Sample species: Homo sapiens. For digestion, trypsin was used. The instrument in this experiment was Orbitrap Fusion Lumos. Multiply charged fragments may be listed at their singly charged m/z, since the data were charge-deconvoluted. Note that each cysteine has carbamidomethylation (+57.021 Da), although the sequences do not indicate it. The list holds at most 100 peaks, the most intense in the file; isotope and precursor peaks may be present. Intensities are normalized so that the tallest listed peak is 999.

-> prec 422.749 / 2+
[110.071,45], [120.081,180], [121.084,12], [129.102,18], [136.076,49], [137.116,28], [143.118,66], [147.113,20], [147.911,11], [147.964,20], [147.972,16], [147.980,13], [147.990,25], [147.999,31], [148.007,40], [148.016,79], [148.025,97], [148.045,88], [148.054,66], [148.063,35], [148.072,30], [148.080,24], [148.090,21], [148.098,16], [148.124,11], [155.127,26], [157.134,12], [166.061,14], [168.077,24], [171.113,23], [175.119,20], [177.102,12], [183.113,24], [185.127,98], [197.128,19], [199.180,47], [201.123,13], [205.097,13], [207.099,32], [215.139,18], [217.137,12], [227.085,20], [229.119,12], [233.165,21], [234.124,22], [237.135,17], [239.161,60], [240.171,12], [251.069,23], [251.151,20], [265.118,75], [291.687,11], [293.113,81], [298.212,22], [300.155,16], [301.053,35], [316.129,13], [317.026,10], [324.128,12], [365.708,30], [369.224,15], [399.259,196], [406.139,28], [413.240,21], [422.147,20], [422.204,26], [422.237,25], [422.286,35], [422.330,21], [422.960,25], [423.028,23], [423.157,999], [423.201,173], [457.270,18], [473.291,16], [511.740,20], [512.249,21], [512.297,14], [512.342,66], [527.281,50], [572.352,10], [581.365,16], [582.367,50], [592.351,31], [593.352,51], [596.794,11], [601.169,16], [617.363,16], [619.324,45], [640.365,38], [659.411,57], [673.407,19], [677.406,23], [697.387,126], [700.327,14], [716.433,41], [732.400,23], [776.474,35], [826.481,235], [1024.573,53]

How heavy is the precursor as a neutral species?
The m/z less the proton mass (1.00728), all multiplied by 2, is 843.483 Da.

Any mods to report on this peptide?
Yes, report a heavy SILAC label on R7.

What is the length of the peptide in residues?
7 amino acid residues.

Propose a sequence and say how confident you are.
QGFITLR(+10)
ID confidence: very high
Could also be: none

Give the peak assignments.
imm. F = 120.081; imm. F M+1 = 121.084; b2-H2O = 168.077; y1 = 185.127; y2 = 298.212; b3-NH3 = 316.129; y3 = 399.259; y4 = 512.342; y5 = 659.411; y6 = 716.433

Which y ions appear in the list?
y1, y2, y3, y4, y5 and y6.

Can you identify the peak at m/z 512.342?
It is y4 at m/z 512.342: the last 4 residues (ITLR), charge 1+.